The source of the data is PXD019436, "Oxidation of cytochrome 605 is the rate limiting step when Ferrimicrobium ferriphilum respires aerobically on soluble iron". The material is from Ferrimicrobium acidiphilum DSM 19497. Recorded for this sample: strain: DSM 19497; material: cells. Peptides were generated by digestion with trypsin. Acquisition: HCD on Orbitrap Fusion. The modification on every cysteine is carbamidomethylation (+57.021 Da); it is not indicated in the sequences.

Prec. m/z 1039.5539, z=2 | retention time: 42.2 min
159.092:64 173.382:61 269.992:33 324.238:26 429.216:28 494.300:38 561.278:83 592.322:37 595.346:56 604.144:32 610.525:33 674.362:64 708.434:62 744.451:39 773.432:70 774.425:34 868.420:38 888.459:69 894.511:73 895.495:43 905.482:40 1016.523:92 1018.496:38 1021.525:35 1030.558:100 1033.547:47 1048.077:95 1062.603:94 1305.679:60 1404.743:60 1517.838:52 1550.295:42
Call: [Gln->pyro-Glu]-QALQHLVDQPAWITSFLK, probability 99%
Mods: cyclisation to pyroglutamate on the N-terminus
Theoretical neutral mass: 2077.0997 Da
Precursor error: -3.1 ppm
Matched intensity: 60%
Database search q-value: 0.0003
Organism: Ferrimicrobium acidiphilum
Measured neutral mass: 2077.093 Da
Order not shown by the fragments: Q1-H5, P10-A11, S15-K18
Peak labels: 159.092 [immonium W], 494.300 [y4], 561.278 [b5], 595.346 [y5], 674.362 [b6], 708.434 [y6], 773.432 [b7], 888.459 [b8], 894.511 [y7], 1016.523 [b9], 1030.558 [parent-H2O²⁺], 1062.603 [y9], 1305.679 [y11], 1404.743 [y12], 1517.838 [y13]